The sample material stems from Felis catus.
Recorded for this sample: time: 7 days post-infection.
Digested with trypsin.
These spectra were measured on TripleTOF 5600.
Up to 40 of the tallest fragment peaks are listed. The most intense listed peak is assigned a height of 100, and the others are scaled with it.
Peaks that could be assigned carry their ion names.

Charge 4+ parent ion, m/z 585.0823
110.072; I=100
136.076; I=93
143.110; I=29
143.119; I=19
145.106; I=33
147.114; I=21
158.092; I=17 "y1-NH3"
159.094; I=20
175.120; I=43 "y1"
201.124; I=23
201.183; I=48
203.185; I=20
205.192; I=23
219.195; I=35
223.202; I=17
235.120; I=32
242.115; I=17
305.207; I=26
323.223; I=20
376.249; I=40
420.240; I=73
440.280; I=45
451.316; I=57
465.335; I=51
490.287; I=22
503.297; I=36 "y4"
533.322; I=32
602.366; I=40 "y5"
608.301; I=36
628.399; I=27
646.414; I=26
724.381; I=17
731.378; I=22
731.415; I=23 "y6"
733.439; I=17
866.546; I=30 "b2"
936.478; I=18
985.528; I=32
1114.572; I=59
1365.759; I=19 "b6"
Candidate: [+304.2054]-K[+304.2054]EIEQEAAVEVSQLR (0.90)
Monoisotopic mass: 2336.3161 Da; Precursor error: -6.8 ppm; Share of listed intensity explained: 15%; Neutral mass: 2336.300 Da